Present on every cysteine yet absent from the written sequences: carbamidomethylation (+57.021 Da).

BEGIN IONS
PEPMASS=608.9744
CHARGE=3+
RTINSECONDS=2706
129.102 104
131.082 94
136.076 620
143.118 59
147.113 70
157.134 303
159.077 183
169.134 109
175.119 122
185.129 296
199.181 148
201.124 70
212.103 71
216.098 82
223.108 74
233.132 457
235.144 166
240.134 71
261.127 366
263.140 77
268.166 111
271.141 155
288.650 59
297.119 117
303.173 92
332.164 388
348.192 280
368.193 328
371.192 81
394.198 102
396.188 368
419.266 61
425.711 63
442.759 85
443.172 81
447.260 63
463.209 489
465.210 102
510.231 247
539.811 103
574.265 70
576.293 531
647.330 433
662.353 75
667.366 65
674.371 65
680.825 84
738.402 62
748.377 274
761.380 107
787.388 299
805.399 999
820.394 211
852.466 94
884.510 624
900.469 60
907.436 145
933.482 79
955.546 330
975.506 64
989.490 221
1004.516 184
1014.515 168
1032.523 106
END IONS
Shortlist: {"IAYVTGGMGGIGTAICQR": "99%"}
Calculated mass: 1823.9022 Da | Error: -0.5 ppm | Cleavages seen: 13 of 17 | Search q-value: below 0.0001 | Protein match: Acetoacetyl-CoA reductase (phaB, P14697) | Protein's organism: Cupriavidus necator
Peaks accounted for: y7 805.399, imm(Y) 136.076, y4 576.293, y3 463.209, y5 647.330, a2 157.134, y7-H2O 787.388, b2 185.129, b3 348.192, y6 748.377, TG internal 159.077, y10-H2O 1014.515, YV-CO internal 235.144, b10 907.436, y1 175.119, y10 1032.523, y7-H2O^2 394.198, TG-CO internal 131.082, y14-H2O^2 680.825, TGG internal 216.098, YV internal 263.140, b7 662.353, VT internal 201.124, y9 975.506, b4 447.260, a4 419.266, y8-H2O 900.469, y4^2 288.650

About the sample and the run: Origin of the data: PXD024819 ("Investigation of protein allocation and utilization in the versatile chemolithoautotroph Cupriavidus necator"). Sample: Cupriavidus necator H16. Sample conditions: strain: H16 (DSM 428); genome: GCA_000009285.2; material: whole cells; setting: chemostat steady state; medium: minimal medium, ammonium limitation (fructose carbon source); dilution rate: 0.25 per hour. For digestion, trypsin was used. Acquired on Q Exactive HF with HCD.